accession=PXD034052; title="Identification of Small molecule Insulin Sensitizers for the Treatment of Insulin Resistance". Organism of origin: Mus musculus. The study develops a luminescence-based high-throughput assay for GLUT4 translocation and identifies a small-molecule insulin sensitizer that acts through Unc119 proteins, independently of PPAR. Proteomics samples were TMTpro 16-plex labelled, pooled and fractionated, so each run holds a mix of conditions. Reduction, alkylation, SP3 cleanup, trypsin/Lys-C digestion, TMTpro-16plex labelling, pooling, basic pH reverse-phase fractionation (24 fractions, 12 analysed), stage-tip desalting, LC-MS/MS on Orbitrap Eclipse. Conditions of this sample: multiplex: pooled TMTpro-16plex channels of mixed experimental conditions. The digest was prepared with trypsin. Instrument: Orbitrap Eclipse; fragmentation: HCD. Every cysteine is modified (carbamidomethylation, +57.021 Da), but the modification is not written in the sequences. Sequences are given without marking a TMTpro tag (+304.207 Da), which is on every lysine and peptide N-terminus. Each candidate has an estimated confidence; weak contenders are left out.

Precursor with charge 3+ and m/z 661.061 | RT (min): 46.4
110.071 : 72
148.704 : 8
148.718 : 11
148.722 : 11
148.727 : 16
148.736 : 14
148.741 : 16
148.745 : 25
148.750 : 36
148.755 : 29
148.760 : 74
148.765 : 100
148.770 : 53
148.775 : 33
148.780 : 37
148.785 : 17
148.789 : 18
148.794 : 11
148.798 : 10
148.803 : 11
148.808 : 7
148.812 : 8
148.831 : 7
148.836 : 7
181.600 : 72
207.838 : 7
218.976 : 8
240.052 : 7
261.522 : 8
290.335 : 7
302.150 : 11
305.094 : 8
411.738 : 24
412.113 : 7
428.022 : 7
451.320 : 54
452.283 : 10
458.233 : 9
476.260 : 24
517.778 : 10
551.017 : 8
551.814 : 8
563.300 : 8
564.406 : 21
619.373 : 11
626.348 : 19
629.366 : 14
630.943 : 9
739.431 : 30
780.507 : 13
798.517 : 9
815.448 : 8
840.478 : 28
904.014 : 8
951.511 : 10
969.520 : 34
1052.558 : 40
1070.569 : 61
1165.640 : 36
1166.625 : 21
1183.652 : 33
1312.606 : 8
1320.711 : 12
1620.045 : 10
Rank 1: FSSLTETLHPLK
Assignment confidence: 99%
Chemical formula: C79[13C]14H151N17[15N]4O25; Calculated monoisotopic mass: 1980.1541 Da; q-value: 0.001; Protein match: LysM and putative peptidoglycan-binding domain-containing protein 3 (Lysmd3, Q99LE3); Position in protein: 114-125
Annotated peaks: 110.071 Imm-H, 451.320 y1, 452.283 b1, 564.406 y2, 626.348 b3, 739.431 b4, 780.507 y4-H2O, 798.517 y4, 840.478 b5, 951.511 b6-H2O, 969.520 b6, 1052.558 b7-H2O, 1070.569 b7, 1165.640 b8-H2O, 1183.652 b8, 1320.711 b9